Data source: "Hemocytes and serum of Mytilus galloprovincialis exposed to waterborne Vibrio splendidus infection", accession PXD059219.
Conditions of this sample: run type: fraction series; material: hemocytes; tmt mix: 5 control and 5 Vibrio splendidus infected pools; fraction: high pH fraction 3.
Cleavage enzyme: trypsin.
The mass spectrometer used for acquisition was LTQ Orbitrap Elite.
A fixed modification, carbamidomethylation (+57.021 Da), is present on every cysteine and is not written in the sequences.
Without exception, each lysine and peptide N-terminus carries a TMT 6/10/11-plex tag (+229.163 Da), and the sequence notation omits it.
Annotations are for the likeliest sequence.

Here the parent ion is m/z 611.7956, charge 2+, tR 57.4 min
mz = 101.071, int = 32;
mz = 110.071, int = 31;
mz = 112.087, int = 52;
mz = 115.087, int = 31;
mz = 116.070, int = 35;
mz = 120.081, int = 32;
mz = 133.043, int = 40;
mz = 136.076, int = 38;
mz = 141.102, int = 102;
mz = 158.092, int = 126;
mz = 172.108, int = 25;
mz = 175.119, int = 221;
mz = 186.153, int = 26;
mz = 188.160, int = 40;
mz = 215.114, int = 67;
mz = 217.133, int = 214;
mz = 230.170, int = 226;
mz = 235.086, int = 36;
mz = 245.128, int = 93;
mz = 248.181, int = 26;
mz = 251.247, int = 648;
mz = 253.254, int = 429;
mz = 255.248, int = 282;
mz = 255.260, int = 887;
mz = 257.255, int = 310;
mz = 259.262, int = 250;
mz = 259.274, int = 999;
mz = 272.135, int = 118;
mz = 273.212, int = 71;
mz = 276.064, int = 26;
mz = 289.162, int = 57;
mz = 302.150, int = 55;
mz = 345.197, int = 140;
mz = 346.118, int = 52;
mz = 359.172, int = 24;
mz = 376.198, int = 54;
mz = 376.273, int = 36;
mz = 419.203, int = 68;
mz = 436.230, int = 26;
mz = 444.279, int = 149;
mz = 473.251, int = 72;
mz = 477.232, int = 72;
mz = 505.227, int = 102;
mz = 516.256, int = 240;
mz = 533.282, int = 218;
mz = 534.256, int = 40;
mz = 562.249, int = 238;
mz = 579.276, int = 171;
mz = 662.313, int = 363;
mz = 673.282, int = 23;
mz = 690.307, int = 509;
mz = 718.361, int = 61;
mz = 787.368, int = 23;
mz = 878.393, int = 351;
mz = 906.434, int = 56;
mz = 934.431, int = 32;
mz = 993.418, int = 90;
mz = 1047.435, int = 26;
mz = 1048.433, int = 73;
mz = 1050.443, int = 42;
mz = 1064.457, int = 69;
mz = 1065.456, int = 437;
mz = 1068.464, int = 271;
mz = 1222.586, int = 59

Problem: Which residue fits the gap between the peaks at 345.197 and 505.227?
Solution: A difference of 160.030 is observed; it matches cysteine (C) with carbamidomethylation, residue mass 160.031.

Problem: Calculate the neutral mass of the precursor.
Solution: 1221.577 Da, the result of (m/z minus 1.00728) times 2.

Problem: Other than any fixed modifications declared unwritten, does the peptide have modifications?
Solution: No modifications to list.

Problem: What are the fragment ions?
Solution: y1+ +R = 175.119; y3+ +GG = 289.162; y4+ +F = 436.230; y5+ +P = 533.282; y7+ +GQ = 718.361; y8+ +C = 878.393; b1+ +D = 345.197; b2+ +C = 505.227; b3+ +G = 562.249; b4+ +Q = 690.307; b6+ +PF = 934.431; y1-NH3+ = 158.092; y2-NH3+ = 215.114; y3-NH3+ = 272.135; y4-NH3+ = 419.203; y5-NH3+ = 516.256; b4-NH3+ = 673.282; a2+ = 477.232; a3+ = 534.256; a4+ = 662.313; a6+ = 906.434; precursor+ = 1222.586; int PFG = 302.150; int CGQ = 346.118; int PFGG = 359.172; immonium Q = 101.071; immonium R-NH3 = 112.087; immonium F = 120.081; immonium C(cam) = 133.043; intact tag = 230.170

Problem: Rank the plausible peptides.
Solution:
1. DCGQPFGGR - 99%

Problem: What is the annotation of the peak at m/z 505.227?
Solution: Peak at m/z 505.227, assigned b2+: the first 2 residues (DC), charge 1+.

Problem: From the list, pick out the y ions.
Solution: y1, y3, y4, y5, y7 and y8.

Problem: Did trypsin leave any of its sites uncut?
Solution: It has none.

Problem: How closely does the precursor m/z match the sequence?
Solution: Compared with the calculated m/z (611.7954), the error amounts to +0.2 ppm.